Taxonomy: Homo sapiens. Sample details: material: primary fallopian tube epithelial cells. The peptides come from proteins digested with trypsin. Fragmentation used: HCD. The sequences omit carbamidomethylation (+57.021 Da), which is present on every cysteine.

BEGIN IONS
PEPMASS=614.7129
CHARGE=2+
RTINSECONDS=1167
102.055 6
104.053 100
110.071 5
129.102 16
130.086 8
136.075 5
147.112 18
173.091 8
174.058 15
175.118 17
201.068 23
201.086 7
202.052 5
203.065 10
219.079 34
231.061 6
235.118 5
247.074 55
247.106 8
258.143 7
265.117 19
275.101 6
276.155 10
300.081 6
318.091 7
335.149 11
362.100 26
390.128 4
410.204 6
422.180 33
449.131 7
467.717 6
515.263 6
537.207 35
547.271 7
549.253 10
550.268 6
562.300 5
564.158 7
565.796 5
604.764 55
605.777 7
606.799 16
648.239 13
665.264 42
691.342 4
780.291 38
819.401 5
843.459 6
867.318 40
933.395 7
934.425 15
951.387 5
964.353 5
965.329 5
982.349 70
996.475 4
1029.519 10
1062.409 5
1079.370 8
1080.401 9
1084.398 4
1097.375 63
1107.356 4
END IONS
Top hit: MDDSDQDSCR
Match confidence: near certain
Other candidates: none
PTMs: only the fixed ones; Share of listed intensity explained: 62%; Bonds covered: 9 of 9; Organism: Homo sapiens; Precursor neutral mass: 1227.411 Da; Stretches of unproven order: none
Fragment assignments: 104.053 is imm(M), 982.349 is y8+, 1097.375 is y9+, 247.074 is b2+, 665.264 is y5+, 867.318 is y7+, 780.291 is y6+, 537.207 is y4+, 219.079 is a2+, 422.180 is y3+, 362.100 is b3+, 175.118 is y1+, 648.239 is y5-NH3+, 335.149 is y2+, 203.065 is internal DS, 1079.370 is y9-H2O+, 449.131 is b4+, 564.158 is b5+, 318.091 is internal DDS, 300.081 is internal DDS-H2O, 231.061 is internal DD, 965.329 is y8-NH3+